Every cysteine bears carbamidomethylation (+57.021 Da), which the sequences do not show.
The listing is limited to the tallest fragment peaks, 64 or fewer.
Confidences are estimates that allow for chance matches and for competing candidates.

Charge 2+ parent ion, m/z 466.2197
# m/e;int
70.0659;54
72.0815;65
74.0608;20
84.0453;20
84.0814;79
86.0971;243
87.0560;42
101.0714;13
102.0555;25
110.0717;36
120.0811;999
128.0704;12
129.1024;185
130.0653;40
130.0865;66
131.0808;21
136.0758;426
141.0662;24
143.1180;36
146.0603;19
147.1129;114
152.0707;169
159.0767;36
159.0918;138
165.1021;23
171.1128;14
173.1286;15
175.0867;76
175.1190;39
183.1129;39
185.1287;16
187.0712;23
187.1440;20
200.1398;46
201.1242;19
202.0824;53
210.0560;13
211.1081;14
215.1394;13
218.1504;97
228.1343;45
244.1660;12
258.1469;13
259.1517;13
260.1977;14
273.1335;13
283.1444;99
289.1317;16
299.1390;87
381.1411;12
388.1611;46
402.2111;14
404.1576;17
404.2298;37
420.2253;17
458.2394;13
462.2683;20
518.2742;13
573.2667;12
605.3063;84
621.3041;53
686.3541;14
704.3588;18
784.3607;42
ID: FYSNW[Oxidation]AK [0.40]
Neutral mass: 930.425 Da
Ions assigned: 120.0811 imm(F), 136.0758 imm(Y), 129.1024 y1-H2O, 159.0918 imm(W), 147.1129 y1, 283.1444 a2, 218.1504 y2, 84.0814 imm(K-NH3), 130.0865 y1-NH3, 621.3041 y5, 202.0824 internal SN, 200.1398 y2-H2O, 388.1611 internal NW[Oxidation]A, 87.0560 imm(N), 784.3607 y6, 201.1242 y2-NH3, 404.1576 internal SNW[Oxidation], 420.2253 y3, 402.2111 y3-H2O

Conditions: The study covers Caenorhabditis elegans and Homo sapiens. Protease used: trypsin. Acquisition: HCD on Q Exactive HF.